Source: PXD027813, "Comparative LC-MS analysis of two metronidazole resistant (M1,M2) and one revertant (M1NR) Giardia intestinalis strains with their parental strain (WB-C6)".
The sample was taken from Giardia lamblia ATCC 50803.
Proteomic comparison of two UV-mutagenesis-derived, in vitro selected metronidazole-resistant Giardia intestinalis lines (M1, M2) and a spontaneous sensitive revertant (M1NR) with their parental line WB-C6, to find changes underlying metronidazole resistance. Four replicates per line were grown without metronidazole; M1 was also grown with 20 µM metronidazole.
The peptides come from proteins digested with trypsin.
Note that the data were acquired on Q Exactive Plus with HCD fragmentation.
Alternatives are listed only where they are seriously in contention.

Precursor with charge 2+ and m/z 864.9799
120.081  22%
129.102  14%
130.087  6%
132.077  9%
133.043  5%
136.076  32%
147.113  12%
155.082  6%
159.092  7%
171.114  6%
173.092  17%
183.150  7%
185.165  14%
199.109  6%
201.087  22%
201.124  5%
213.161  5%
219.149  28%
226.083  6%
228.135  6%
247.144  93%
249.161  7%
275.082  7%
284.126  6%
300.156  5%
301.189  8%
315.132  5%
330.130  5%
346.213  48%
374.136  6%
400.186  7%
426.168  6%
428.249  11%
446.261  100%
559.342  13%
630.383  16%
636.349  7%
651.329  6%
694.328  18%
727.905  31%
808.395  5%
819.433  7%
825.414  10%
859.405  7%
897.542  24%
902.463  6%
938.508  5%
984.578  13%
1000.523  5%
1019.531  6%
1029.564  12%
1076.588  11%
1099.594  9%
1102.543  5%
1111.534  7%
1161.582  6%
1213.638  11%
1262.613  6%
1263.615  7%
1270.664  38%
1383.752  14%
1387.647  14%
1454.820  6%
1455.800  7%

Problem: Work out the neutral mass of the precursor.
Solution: Computed: 1727.945 Da. Method: (m/z − 1.00728) × 2.

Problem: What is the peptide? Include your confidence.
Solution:
1. VFVIGNDSPAVAIPTTK (confidence 0.99)

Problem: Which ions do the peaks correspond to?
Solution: 147.113: y1 +K, 446.261: y4 +PTT, 559.342: y5 +I, 630.383: y6 +A, 897.542: y9 +PAV, 984.578: y10 +S, 1213.638: y12 +ND, 1270.664: y13 +G, 1383.752: y14 +I, 247.144: b2 +VF, 346.213: b3 +V, 129.102: y1-H2O, 130.087: y1-NH3, 428.249: y4-H2O, 219.149: a2, 171.114: internal-IG, 185.165: internal-VI-CO, 199.109: internal-PT, 213.161: internal-VI, 300.156: internal-PTT, 400.186: internal-IGND, 120.081: imm(F)

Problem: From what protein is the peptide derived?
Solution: 40S ribosomal protein S4 (GL50803_0011359, A8BFE3, Giardia intestinalis), residues 225 to 241.

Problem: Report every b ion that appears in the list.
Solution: b2 and b3.

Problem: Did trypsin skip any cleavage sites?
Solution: No site was missed.